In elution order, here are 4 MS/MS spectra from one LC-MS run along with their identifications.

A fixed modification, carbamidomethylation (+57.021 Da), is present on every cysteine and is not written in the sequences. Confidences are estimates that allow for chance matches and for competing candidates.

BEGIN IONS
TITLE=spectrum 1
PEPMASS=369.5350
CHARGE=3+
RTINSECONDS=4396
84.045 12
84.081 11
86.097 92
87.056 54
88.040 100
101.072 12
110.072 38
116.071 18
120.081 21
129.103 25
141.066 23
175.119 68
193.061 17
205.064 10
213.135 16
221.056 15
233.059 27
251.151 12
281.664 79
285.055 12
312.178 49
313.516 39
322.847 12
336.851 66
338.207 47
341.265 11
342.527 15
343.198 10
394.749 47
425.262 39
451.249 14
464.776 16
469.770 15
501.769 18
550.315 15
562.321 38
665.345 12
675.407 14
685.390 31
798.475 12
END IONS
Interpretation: NGM[+15.9949]LLHIHR (very high)
Error: +1.5 ppm
Share of listed intensity explained: 51%
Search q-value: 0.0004
Neutral mass: 1105.583 Da
Stretches of unproven order: N1-M3
Ion assignments: [(86.097, "immonium L/I"), (281.664, "y4^2"), (175.119, "y1"), (87.056, "a1"), (312.178, "y2"), (338.207, "y5^2"), (394.749, "y6^2"), (425.262, "y3"), (562.321, "y4"), (110.072, "immonium H"), (213.135, "y3^2"), (675.407, "y5"), (251.151, "int(LH)"), (205.064, "int(GM[+15.9949])")]

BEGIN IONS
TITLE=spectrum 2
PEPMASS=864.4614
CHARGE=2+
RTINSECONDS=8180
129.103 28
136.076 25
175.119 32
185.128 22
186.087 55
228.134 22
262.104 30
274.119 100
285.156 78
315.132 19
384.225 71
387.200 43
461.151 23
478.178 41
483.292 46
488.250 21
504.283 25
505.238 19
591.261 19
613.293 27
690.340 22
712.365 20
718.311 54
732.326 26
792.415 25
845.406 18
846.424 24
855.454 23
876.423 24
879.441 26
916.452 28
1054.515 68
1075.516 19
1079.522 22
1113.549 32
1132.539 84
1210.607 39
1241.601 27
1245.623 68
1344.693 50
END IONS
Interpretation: ANVVVIGAQWGDEGKGK (very high)
Error: +4.6 ppm
Share of listed intensity explained: 39%
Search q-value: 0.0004
Neutral mass: 1726.908 Da
Stretches of unproven order: A1-N2, A8-Q9, G11-K17
Ion assignments: [(1132.539, "y11"), (285.156, "b3"), (384.225, "b4"), (1245.623, "y12"), (186.087, "b2"), (1344.693, "y13"), (483.292, "b5"), (129.103, "y1-18"), (876.423, "y8"), (855.454, "p-18^2"), (690.340, "y7"), (1075.516, "y10")]

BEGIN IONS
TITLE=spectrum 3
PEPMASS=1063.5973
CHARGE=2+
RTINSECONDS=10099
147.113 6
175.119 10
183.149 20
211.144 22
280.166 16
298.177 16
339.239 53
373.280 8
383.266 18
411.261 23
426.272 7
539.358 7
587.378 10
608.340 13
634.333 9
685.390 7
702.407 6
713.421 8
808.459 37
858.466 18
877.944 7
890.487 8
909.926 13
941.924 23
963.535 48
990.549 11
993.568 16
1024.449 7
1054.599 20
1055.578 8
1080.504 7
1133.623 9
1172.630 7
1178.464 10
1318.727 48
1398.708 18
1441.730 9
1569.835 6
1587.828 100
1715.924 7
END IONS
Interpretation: LSPIKPGDPIDYKDVDLLK (very high)
Error: +6.1 ppm
Share of listed intensity explained: 75%
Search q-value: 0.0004
Neutral mass: 2125.180 Da
Stretches of unproven order: L1-S2, P6-D8, P9-D11, Y12-K13, V15-D16
Ion assignments: [(1587.828, "y14"), (339.239, "int(PIK)"), (963.535, "y17^2"), (1318.727, "y11"), (808.459, "b8"), (411.261, "b4"), (211.144, "int(PI)"), (183.149, "int(PI-28)"), (858.466, "y15^2"), (383.266, "a4"), (298.177, "b3"), (280.166, "b3-18"), (993.568, "y8"), (608.340, "int(PIKPGD)"), (990.549, "b18^2"), (587.378, "y5"), (1133.623, "b11"), (373.280, "y3"), (539.358, "b5"), (1715.924, "y15"), (426.272, "int(SPIK)"), (147.113, "y1"), (702.407, "y6")]

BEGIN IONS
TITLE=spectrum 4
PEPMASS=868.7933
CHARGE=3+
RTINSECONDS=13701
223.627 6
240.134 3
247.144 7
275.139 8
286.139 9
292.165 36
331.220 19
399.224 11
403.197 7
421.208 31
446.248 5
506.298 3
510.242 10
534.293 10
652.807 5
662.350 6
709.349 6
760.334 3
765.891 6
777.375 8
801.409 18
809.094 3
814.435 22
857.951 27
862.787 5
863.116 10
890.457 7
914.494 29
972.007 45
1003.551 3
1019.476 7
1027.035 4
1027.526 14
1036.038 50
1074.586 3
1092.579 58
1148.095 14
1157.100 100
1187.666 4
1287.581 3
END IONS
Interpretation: YKELQDIIAILGLDELSEDDRR (very high)
Error: +5.3 ppm
Share of listed intensity explained: 89%
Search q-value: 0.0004
Neutral mass: 2603.358 Da
Stretches of unproven order: G12-D14, E15-D19
Ion assignments: [(1157.100, "y20^2"), (1092.579, "y19^2"), (1036.038, "y18^2"), (972.007, "y17^2"), (292.165, "b2"), (421.208, "b3"), (814.435, "y21^3"), (331.220, "y2"), (801.409, "y14^2"), (1027.526, "y18-17^2"), (1148.095, "y20-18^2"), (399.224, "int(LGLD)"), (863.116, "p-17^3"), (534.293, "b4"), (510.242, "y8^2"), (286.139, "int(GLD)"), (777.375, "b6"), (275.139, "b2-17"), (890.457, "b7"), (403.197, "b3-18"), (1019.476, "y8"), (765.891, "y13^2"), (709.349, "y12^2"), (662.350, "b5"), (223.627, "y3^2"), (652.807, "y11^2"), (446.248, "y3"), (862.787, "p-18^3"), (1027.035, "y18-18^2"), (1187.666, "b10"), (1287.581, "y11-17"), (1003.551, "b8"), (1074.586, "b9"), (506.298, "a4")]

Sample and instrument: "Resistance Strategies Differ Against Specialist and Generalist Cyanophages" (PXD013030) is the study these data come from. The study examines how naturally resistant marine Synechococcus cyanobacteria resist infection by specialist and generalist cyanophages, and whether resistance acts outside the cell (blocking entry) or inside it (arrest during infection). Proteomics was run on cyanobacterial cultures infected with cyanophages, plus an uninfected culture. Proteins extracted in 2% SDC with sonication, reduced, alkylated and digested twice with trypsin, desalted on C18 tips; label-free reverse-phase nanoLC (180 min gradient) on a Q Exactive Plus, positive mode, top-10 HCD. Experimental condition: organism: Synechococcus; treatment: cyanophage infection. The protein sample was treated with trypsin for digestion. Fragmented using HCD.